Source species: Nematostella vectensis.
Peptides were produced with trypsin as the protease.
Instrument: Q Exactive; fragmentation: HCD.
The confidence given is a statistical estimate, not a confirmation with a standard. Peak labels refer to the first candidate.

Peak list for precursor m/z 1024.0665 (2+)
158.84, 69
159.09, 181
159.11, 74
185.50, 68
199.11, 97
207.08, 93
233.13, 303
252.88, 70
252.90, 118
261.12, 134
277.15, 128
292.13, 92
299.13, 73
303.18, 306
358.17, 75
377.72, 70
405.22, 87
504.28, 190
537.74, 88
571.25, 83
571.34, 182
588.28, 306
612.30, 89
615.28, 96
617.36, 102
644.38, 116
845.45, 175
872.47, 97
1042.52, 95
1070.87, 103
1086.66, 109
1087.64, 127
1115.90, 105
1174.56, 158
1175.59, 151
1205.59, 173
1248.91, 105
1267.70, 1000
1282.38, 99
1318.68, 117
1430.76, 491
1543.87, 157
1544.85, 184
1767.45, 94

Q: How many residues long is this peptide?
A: Peptide length = 17 residues.

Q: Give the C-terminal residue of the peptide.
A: The residue is arginine (R).

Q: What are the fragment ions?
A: 303.18 -> y2+, 644.38 -> y5+, 872.47 -> y7+, 1267.70 -> y11+, 1430.76 -> y12+, 1543.87 -> y13+, 277.15 -> b2+, 405.22 -> b3+, 504.28 -> b4+, 617.36 -> b5+

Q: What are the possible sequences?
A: LYQVIYPAQVLDLIDQR (prob. 99%)

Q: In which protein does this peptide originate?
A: BMP5-8 (Q27W10), residues 164 to 180 (other genes whose proteins hold it: 2).